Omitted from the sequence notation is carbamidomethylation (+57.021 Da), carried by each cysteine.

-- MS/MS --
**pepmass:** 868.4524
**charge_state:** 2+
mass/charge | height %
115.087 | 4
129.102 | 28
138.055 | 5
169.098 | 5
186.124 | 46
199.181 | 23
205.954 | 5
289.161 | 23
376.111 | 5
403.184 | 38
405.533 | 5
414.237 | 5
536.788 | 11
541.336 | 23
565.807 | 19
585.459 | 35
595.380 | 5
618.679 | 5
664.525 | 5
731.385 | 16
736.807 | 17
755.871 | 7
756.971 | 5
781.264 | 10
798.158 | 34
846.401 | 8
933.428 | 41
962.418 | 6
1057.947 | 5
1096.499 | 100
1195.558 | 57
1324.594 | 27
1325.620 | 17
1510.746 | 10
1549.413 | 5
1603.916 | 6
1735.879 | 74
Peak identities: {"289.16": "y3 +GGR", "731.39": "y7", "846.40": "y8 +D", "933.43": "y9 +S", "1096.50": "y10 +Y", "1195.56": "y11 +V", "1324.59": "y12 +E", "541.34": "b5", "199.18": "a2", "1735.88": "parent", "186.12": "internal-GK"}
Potential peptides:
* LLGKEVYSDNSQLGGR, probability 90%
Monoisotopic mass: 1734.8901 Da
Precursor mass error: +0.1 ppm

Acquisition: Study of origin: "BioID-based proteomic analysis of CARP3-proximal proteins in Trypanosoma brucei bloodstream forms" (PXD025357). The sample analysed here came from Trypanosoma brucei. Recorded for this sample: material: cells; time: bloodstream form. Cleavage enzyme: trypsin. MS used: Q Exactive. Fragments with a clear isotope pattern were recalculated as singly charged ions.